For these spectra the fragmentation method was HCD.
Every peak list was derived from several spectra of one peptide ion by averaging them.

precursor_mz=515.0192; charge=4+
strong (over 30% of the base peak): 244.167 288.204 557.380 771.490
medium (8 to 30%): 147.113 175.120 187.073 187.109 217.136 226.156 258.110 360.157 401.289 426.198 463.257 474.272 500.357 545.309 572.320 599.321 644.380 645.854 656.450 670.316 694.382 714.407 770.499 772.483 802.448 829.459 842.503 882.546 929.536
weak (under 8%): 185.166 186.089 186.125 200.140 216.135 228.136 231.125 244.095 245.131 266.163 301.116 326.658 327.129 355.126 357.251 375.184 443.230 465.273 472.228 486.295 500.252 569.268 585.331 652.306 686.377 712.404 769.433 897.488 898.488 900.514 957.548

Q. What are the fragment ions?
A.
147.113,y1 +K
244.167,y2 +P
357.251,y3 +L
486.295,y4 +E
714.407,y6 +LN[Deamidated]
842.503,y7 +K
929.536,y8 +S
465.273,y8++
572.320,y10++ +DV
645.854,y11++ +F
694.382,y12++ +P
463.257,y12+++
266.163,b2 +KH
569.268,b5 +TSD
670.316,b6 +T
226.156,y2-H2O
652.306,b6-H2O
326.658,b6-H2O++
375.184,b7-H2O++
360.157,int(PFD)

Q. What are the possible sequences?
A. KHTSDTPFDVSKLN[Deamidated]ELPK - confident

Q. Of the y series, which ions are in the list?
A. y1, y2, y3, y4, y6, y7, y8, y10, y11 and y12.

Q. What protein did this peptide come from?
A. L-asparaginase 2 (ansB, P00805), residues 218 to 235.

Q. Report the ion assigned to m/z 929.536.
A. You are looking at y8 at m/z 929.536, which corresponds to the last 8 residues (SKLNELPK), charge 1+.

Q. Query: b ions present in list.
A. b2, b5 and b6.